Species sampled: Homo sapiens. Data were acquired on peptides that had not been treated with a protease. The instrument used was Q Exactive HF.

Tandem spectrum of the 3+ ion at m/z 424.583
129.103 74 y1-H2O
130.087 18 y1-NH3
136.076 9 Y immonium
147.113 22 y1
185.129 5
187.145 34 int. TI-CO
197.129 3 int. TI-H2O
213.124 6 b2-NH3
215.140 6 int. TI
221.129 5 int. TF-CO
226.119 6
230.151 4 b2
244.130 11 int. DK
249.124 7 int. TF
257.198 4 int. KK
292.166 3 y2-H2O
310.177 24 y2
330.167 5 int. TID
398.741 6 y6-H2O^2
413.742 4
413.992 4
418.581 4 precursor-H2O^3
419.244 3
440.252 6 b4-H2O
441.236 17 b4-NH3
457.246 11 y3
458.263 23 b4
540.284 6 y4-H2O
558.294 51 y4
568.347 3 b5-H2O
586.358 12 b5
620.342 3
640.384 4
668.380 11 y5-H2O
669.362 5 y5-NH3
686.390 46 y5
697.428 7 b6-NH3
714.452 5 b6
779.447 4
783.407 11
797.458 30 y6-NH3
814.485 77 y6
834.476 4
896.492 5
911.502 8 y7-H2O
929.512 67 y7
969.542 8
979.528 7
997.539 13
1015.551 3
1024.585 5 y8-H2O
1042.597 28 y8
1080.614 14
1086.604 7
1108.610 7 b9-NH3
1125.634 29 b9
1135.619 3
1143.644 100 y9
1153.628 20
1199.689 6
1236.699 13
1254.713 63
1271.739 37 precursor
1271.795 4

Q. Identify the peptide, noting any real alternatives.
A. {"KTIDKKTFYK": "99%"}

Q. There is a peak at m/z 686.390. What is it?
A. The ion at m/z 686.390 is y5, corresponding to the last 5 residues (KTFYK), charge 1+.